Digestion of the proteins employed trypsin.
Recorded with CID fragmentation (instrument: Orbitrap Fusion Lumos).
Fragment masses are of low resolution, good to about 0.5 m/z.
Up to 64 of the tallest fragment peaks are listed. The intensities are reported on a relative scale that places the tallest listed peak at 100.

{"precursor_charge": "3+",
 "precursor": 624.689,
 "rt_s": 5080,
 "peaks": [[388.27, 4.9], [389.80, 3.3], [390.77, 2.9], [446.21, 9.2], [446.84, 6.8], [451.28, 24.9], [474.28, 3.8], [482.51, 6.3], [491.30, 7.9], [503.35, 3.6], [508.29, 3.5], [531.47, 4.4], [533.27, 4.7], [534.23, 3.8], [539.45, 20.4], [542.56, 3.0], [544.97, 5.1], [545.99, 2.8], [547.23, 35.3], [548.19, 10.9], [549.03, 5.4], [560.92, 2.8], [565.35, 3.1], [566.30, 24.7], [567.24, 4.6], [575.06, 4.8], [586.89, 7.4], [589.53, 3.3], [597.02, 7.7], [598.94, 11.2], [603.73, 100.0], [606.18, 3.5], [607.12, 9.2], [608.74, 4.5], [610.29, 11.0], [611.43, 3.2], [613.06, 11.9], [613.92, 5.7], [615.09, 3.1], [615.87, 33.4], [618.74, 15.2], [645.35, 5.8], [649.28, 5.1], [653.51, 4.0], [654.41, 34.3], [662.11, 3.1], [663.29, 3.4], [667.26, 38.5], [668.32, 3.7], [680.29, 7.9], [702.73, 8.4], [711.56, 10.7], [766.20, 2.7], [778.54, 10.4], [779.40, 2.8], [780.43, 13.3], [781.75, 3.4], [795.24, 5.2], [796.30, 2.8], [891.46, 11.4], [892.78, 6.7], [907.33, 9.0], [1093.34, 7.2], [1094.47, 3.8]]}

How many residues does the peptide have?
Length: 10 residues.

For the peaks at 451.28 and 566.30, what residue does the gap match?
Subtraction gives 115.02, which matches the residue mass of aspartate (D) (115.03).

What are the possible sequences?
* [+304.2071]-VVFQIWDNDK[+304.2071] (very high)

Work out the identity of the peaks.
ion	m/z
y1	451.28
y2	566.30
b6(2+)	539.45
p-H2O(3+)	618.74
b5	891.46
b9(2+)	711.56
b4	778.54
b5(2+)	446.21
y5(2+)	491.30
y3	680.29
y4	795.24
y2 13C	567.24
b2	503.35
y4 13C	796.30
b4 13C	779.40

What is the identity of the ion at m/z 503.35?
m/z 503.35 is b2: the first 2 residues (VV), charge 1+.